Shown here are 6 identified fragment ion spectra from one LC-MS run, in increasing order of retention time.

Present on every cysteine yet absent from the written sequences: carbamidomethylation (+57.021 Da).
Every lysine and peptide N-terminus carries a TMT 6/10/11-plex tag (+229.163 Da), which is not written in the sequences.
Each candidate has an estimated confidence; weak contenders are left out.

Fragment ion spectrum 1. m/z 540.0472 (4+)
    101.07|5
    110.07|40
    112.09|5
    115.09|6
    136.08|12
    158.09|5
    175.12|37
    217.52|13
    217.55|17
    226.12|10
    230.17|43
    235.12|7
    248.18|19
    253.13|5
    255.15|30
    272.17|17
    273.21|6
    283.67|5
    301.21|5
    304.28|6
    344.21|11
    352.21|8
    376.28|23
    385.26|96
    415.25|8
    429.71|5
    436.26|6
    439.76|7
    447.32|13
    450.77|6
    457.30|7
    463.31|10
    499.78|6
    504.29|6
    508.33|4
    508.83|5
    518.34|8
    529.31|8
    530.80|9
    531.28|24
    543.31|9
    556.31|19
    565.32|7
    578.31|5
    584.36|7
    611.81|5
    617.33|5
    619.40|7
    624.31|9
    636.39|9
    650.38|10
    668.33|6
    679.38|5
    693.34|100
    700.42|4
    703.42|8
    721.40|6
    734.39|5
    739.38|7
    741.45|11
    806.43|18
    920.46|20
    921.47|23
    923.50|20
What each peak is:
101.07: imm. Q
110.07: imm. H
112.09: imm. R-NH3
158.09: y1-NH3
175.12: y1
230.17: tag ion
429.71: y7++
457.30: b2
617.33: b3
624.31: y5
650.38: b7++
721.40: y10++
Possible identities: {"VQCVPKEPHSFQSR": "90%"}
Another precursor seems to contribute: NAYDIPR [z=2] - y2 272.17, y3 385.26, b2 415.25, b3 578.31, b4 693.34, y6 734.39, b5 806.43

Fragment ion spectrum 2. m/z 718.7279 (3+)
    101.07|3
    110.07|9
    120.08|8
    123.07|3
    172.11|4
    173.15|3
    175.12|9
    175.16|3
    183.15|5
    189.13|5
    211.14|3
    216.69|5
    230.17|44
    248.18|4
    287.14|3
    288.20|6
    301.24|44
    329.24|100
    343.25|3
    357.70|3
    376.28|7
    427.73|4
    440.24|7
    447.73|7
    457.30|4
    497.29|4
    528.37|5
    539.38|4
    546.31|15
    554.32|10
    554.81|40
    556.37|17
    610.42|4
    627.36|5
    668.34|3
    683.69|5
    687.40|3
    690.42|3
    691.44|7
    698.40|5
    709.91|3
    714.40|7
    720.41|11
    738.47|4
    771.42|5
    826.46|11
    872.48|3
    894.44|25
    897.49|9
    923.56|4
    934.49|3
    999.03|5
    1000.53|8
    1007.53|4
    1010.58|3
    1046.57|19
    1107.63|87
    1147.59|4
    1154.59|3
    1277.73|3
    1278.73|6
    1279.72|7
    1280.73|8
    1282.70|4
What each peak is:
101.07: imm. Q
120.08: imm. F
175.12: y1
230.17: tag ion
288.20: y2
497.29: b5++
554.81: b6++
934.49: y13++
1046.57: y8
Possible identities: {"GSFKDDPQLYQEIR": "90%"}

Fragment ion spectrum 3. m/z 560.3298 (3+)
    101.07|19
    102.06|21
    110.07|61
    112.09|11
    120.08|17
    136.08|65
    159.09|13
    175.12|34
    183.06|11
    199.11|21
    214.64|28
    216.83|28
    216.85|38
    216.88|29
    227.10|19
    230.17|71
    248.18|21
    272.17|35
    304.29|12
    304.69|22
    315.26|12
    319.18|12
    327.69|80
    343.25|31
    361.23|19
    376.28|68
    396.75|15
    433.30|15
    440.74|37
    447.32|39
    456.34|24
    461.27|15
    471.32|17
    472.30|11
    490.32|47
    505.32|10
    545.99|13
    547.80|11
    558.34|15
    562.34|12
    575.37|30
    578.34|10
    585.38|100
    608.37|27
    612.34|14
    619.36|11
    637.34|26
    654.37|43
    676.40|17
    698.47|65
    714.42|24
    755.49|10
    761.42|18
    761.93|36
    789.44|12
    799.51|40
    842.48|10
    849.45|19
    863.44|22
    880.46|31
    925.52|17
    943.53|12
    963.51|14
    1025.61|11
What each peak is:
102.06: imm. E
112.09: imm. R-NH3
175.12: y1
214.64: y3++
230.17: tag ion
272.17: y2
315.26: a1
319.18: y5-NH3++
327.69: y5++
343.25: b1
440.74: y7++
456.34: b2
547.80: y9++
585.38: b3
637.34: y5-NH3
654.37: y5
698.47: b4
799.51: b5
863.44: y7-NH3
880.46: y7
1025.61: b7
Possible identities: {"ILELTPEPERPR": "99%"}
Another precursor seems to contribute: LELEQTYQAK [z=3] - y1 376.28, y2 447.32, b2 472.30, y3 575.37, b4 714.42, b5 842.48, b6 943.53

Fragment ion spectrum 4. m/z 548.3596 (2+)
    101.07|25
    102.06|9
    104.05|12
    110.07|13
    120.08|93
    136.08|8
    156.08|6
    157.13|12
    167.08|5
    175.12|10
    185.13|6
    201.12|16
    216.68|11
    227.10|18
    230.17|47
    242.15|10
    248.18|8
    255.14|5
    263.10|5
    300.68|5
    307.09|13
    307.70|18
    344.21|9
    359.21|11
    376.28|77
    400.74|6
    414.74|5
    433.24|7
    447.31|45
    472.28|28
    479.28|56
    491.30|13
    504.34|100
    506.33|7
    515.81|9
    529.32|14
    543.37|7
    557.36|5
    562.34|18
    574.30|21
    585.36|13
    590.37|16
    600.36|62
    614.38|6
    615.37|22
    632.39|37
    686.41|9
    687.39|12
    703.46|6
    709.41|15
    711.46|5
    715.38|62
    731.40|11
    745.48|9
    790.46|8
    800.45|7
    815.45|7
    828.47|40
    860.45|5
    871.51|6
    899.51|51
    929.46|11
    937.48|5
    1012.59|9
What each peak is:
175.12: y1
230.17: tag ion
255.14: y2-NH3
543.37: b3
711.46: b5
Possible identities: {"TLVPAIPR": "90%"}
Another precursor seems to contribute: DTQLQQIVDK [z=3] - y1 376.28, y2 491.30, b3 574.30, y3 590.37, b4 687.39, y4 703.46, b5 815.45

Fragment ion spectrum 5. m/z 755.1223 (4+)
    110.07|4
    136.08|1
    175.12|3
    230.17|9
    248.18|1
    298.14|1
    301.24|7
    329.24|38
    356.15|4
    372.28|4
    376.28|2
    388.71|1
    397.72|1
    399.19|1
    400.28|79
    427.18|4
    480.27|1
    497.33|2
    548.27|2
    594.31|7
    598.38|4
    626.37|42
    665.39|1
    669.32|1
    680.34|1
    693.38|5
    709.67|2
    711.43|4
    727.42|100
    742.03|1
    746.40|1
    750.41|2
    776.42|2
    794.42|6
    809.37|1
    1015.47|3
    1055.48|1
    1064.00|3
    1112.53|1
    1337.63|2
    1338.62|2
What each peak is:
110.07: imm. H
136.08: imm. Y
175.12: y1
230.17: tag ion
480.27: b2
594.31: b3
669.32: y10++
680.34: y5
693.38: b4
709.67: y17+++
742.03: y18+++
776.42: b5-H2O
794.42: b5
809.37: y6
1015.47: y16++
1055.48: y17-NH3++
1064.00: y17++
1112.53: y18++
1337.63: y10
Possible identities: {"SYNVTPPPIEESHPFFHEIYNDR": "90%"}

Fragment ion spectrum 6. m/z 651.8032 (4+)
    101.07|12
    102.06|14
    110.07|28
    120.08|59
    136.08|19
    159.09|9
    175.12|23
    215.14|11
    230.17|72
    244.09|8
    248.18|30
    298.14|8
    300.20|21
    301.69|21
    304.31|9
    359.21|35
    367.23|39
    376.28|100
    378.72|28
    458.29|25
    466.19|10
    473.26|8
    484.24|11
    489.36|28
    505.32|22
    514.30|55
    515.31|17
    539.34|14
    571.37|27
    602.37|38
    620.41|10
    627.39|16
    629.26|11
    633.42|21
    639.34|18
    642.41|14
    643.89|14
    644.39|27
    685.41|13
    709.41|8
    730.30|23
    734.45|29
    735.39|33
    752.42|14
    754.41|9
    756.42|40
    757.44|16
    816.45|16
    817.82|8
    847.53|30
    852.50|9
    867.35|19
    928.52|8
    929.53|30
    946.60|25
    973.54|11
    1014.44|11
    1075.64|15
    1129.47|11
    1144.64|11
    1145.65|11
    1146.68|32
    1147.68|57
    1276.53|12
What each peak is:
101.07: imm. Q
102.06: imm. E
110.07: imm. H
120.08: imm. F
136.08: imm. Y
175.12: y1
230.17: tag ion
367.23: b1
378.72: b4++
466.19: y3
514.30: b2
627.39: b3
629.26: y4
730.30: y5
756.42: b4
817.82: y12++
867.35: y6
1014.44: y7
1129.47: y8
1276.53: y9
Possible identities: {"HFIEITDDQFDFHTYCMR": "99%"}

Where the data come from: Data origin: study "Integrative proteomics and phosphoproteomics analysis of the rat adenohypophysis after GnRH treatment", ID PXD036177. Sample species: Rattus norvegicus. The study asks how gonadotropin-releasing hormone (GnRH) stimulation changes protein abundance and protein phosphorylation in the rat adenohypophysis, in relation to FSH synthesis and secretion. Male rats received a GnRH analog (gonadorelin) or served as negative controls, three pooled replicates per group. Samples were TMT-labelled, combined, fractionated by high-pH HPLC and analysed for the proteome and an IMAC-enriched phosphoproteome. Sample details: material: adenohypophysis; multiplexed conditions: negative control and GnRH (gonadorelin) treated. Proteolysis was carried out with trypsin. Spectra were recorded on Q Exactive HF using HCD fragmentation.